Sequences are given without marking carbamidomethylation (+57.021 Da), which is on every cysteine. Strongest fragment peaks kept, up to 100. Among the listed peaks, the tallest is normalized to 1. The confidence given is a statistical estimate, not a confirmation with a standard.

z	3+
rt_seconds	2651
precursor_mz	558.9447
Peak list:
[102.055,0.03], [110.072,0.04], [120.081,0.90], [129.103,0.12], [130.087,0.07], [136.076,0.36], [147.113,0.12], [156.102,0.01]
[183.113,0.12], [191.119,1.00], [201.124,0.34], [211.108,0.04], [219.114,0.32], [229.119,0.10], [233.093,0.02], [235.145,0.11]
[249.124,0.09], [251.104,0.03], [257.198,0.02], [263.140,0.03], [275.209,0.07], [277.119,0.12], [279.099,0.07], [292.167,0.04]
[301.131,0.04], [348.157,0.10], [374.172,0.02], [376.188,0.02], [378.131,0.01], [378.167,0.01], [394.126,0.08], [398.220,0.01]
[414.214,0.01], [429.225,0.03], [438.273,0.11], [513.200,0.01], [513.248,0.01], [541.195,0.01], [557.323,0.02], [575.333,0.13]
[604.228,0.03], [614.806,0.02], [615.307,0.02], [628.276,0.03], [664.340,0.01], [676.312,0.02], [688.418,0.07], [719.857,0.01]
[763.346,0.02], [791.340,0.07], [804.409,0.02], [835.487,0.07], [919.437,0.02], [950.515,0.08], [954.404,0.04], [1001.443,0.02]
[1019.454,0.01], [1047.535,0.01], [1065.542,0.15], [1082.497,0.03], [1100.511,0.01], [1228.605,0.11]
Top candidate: AFEVYDDFLHYKK
Confidence: firm
PTMs: none | Precursor error: +2.0 ppm | Share of listed intensity explained: 92% | Bond coverage: 11 of 12 | Source protein: Dipeptidyl peptidase 1 (CTSC, P53634) | Position in protein: 373-385 | Precursor neutral mass: 1673.812 Da
Fragment ions:
a2+	191.119
imm. F	120.081
imm. Y	136.076
internal EV-CO	201.124
b2+	219.114
y8+	1065.542
y4+	575.333
y1-H2O+	129.103
internal FE	277.119
y1+	147.113
internal VY-CO	235.145
y9+	1228.605
y3+	438.273
b3+	348.157
internal EV	229.119
internal FE-CO	249.124
internal YDD	394.126
y7+	950.515
y2+	275.209
y1-NH3+	130.087
y6+	835.487
internal YD	279.099
y5+	688.418
imm. H	110.072
internal EV-H2O	211.108
internal HY	301.131
internal YK	292.167
imm. E	102.055
b9-H2O+	1082.497
internal VY	263.140
internal HYK	429.225
internal YD-CO	251.104
y9++ iso1	615.307
y9++	614.806
internal FEV	376.188
y2-H2O+	257.198
y4-H2O+	557.323
internal DDF	378.131
y11-H2O++	719.857
internal DFLH	513.248
internal FLH	398.220
internal YDDF	541.195
internal LHY	414.214
internal VYD	378.167
y8-H2O+	1047.535
y10++	664.340

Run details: The sample was obtained from Homo sapiens. Sample details: clinical group: histologically normal; time: adult; material: B cells; extract: basic reversed-phase peptide fractionation; method: basic reversed-phase fractionation, LTQ Orbitrap Velos; fraction: 22. The experiment used HCD for fragmentation.